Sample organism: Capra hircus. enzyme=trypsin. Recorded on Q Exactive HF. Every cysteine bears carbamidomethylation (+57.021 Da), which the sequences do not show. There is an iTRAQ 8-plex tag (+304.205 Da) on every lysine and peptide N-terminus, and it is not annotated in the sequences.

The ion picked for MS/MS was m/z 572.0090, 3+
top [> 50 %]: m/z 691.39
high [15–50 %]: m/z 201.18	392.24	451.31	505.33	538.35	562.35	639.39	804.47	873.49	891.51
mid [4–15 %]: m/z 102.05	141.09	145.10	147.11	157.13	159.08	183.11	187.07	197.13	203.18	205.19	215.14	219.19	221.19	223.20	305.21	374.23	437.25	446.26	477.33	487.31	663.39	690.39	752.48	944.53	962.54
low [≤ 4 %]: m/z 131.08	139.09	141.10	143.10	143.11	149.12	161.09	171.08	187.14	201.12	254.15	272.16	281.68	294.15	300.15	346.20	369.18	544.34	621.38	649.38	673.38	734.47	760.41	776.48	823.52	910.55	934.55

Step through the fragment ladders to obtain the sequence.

The 3+ precursor ion, m/z 572.0090, has neutral mass 1713.005 Da.

y ladder as read from the C-terminus, with water plus a proton (19.018) as the base:
y1 451.31: +432.29 = K(+304.21)
y2 538.35: +87.04 = S
y3 639.39: +101.04 = T
y4 752.48: +113.09 = L/I
y5 823.52: +71.04 = A
y6 910.55: +87.03 = S
From the end of the y ladder to the whole peptide (MH+): 803.46 = an open gap

b ions, from the N-terminus, starting at a proton (1.007):
b1 392.24: +391.23 = S with the terminal +304.21
b2 505.33: +113.09 = L/I
b3 562.35: +57.02 = G
b4 691.39: +129.04 = E
b5 804.47: +113.08 = L/I
b6 891.51: +87.04 = S
b7 962.54: +71.03 = A

The match is the peptide SLGEISALTSK. Its calculated mass is 1713.013 Da. The steps do not tell L from I, so the letters chosen there are not shown by the ladders.

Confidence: secure
Fragment annotation: 451.31: y1 +K | 538.35: y2 +S | 639.39: y3 +T | 752.48: y4 +L | 823.52: y5 +A | 910.55: y6 +S | 392.24: b1 +S | 505.33: b2 +L | 562.35: b3 +G | 691.39: b4 +E | 804.47: b5 +I | 891.51: b6 +S | 962.54: b7 +A | 621.38: y3-H2O | 734.47: y4-H2O | 487.31: b2-H2O | 544.34: b3-H2O | 673.38: b4-H2O | 873.49: b6-H2O | 944.53: b7-H2O | 477.33: a2 | 663.39: a4 | 776.48: a5 | 934.55: a7 | 131.08: SA-CO internal | 159.08: SA internal | 183.11: IS-H2O internal | 187.07: GE internal | 201.12: IS internal | 254.15: ISA-H2O internal | 272.16: ISA internal | 300.15: LGE internal | 102.05: Imm-E | 305.21: whole tag